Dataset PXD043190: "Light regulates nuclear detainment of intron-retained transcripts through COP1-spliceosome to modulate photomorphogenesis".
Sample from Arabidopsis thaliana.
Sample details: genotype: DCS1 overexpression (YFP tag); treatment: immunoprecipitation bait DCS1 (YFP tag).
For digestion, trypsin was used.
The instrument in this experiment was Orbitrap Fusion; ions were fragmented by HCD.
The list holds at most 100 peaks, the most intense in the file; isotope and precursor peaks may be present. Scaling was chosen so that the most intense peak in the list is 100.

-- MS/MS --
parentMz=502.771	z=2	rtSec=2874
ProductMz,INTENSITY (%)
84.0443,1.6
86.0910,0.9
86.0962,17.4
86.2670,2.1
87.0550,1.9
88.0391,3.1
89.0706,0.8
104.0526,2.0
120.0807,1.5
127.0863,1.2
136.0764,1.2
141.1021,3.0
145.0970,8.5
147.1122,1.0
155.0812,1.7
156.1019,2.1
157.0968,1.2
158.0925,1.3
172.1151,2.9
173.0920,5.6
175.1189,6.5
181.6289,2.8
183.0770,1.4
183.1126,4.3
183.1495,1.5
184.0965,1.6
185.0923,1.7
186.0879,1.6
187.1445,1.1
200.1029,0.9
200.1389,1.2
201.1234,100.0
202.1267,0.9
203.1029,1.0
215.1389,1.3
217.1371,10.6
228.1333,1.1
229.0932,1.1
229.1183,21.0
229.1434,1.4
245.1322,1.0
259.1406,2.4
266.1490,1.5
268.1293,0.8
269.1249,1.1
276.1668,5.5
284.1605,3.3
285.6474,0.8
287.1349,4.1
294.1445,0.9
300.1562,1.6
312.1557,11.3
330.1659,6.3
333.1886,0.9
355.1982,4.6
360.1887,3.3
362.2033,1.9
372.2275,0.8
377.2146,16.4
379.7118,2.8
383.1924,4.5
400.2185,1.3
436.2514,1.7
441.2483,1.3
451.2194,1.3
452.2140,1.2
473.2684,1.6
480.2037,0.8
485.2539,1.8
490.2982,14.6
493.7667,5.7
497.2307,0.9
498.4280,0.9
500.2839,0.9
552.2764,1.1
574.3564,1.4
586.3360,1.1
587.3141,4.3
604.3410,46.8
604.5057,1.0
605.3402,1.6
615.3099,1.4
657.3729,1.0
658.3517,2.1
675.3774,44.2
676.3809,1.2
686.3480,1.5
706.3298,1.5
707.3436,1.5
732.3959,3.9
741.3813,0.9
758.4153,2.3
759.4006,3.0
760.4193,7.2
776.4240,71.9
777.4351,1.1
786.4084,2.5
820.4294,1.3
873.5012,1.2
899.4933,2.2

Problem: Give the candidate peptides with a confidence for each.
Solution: DLTANLTTR (prob. 99%)

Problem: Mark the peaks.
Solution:
imm. L/I: 86.0962
imm. N: 87.0550
a1: 88.0391
internal TA-CO: 145.0970
internal TA-H2O: 155.0812
y1-NH3: 158.0925
internal TA: 173.0920
y1: 175.1189
internal TT-H2O: 185.0923
internal AN: 186.0879
internal LT-CO: 187.1445
internal NL-CO: 200.1389
a2: 201.1234
a2 isotope: 202.1267
internal TT: 203.1029
internal LT: 215.1389
internal NL: 228.1333
b2: 229.1183
y2-NH3: 259.1406
internal TAN-H2O: 269.1249
y2: 276.1668
internal TAN: 287.1349
b3-H2O: 312.1557
b3: 330.1659
y3-NH3: 360.1887
y3: 377.2146
y7-H2O++: 379.7118
b4-H2O: 383.1924
internal LTAN: 400.2185
y8-H2O++: 436.2514
y4-NH3: 473.2684
y4: 490.2982
p-H2O++: 493.7667
b5-H2O: 497.2307
y5-H2O: 586.3360
y5-NH3: 587.3141
y5: 604.3410
y5 isotope: 605.3402
y6-H2O: 657.3729
y6-NH3: 658.3517
y6: 675.3774
y6 isotope: 676.3809
y7-H2O: 758.4153
y7-NH3: 759.4006
y7: 776.4240

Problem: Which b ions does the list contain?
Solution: b2 and b3.